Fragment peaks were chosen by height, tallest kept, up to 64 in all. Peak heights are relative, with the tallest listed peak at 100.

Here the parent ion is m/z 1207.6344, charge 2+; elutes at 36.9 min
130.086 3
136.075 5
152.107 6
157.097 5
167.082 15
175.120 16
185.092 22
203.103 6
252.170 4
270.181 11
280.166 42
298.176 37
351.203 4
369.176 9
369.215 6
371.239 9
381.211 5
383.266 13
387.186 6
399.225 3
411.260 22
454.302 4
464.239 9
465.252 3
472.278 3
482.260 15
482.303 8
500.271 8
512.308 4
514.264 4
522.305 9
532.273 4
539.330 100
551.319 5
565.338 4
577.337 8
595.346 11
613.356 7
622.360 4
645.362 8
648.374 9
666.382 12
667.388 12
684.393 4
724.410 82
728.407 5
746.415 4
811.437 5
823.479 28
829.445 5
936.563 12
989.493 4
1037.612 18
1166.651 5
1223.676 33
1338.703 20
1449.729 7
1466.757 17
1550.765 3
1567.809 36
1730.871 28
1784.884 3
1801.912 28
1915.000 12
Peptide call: TTPSIIAYTQDGETLVGQPAK[Crotonyl]R
Confidence in the match: 99%
Share of listed intensity explained: 83%
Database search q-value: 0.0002
Protein: Chaperone protein DnaK (dnaK, P0A6Z0)
Protein positions: 35-56
Peak identities: 175.12 -> y1 +R; 371.24 -> y2 +K[Crotonyl]; 539.33 -> y4 +PA; 667.39 -> y5 +Q; 724.41 -> y6 +G; 823.48 -> y7 +V; 936.56 -> y8 +L; 1037.61 -> y9 +T; 1166.65 -> y10 +E; 1223.68 -> y11 +G; 1338.70 -> y12 +D; 1466.76 -> y13 +Q; 1567.81 -> y14 +T; 1730.87 -> y15 +Y; 1801.91 -> y16 +A; 1915.00 -> y17 +I; 203.10 -> b2 +TT; 387.19 -> b4 +PS; 500.27 -> b5 +I; 613.36 -> b6 +I; 684.39 -> b7 +A; 522.31 -> y4-NH3; 1449.73 -> y13-NH3; 1784.88 -> y16-NH3; 185.09 -> b2-H2O; 369.18 -> b4-H2O; 482.26 -> b5-H2O; 595.35 -> b6-H2O; 666.38 -> b7-H2O; 829.45 -> b8-H2O; 472.28 -> a5; 157.10 -> int VG; 270.18 -> int LVG; 280.17 -> int PSI-H2O; 298.18 -> int PSI; 399.23 -> int TPSI; 411.26 -> int PSII; 645.36 -> int PSIIAY; 136.08 -> imm Y

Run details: Sample organism: Escherichia coli. Sample details: material: whole-cell protein; genotype: wild type; extract: crotonyl-lysine peptide enrichment. The protein sample was treated with trypsin for digestion. Note that the data were acquired on Q Exactive with HCD fragmentation.